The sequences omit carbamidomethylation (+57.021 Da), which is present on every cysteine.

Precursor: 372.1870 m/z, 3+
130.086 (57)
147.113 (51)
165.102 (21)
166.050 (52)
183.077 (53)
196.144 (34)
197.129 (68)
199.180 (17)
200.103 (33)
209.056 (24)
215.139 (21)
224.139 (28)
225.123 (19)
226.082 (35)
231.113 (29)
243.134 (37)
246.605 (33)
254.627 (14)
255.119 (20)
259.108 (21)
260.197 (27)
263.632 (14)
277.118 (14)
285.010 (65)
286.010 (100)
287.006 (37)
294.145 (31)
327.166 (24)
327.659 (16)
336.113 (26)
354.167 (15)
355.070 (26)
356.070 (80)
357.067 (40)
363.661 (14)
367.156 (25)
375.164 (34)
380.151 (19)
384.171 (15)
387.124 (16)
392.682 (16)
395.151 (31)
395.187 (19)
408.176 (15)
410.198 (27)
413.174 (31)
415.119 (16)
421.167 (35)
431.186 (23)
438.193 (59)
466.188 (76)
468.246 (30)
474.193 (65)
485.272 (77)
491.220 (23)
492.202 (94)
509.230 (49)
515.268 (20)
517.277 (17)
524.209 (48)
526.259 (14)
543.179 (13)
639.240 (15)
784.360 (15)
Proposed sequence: AQLEFNQIK plus an aluminium ion in place of three protons (+23.958 Da), site not determined, probability 90%
Observed mass: 1113.539 Da
Assignments: 130.086 (y1-17), 147.113 (y1), 183.077 (b2-17), 200.103 (b2), 260.197 (y2), 392.682 (y6-18^2), 438.193 (a4), 466.188 (b4), 485.272 (y4-17), 784.360 (y6-18)

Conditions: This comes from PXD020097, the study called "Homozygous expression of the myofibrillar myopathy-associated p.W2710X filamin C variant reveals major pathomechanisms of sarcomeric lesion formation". The sample derives from Mus musculus. Experimental condition: material: soleus muscle fiber sarcoplasm, laser-microdissected; extract: tryptic digest. Enzyme: trypsin. The instrument was Q Exactive.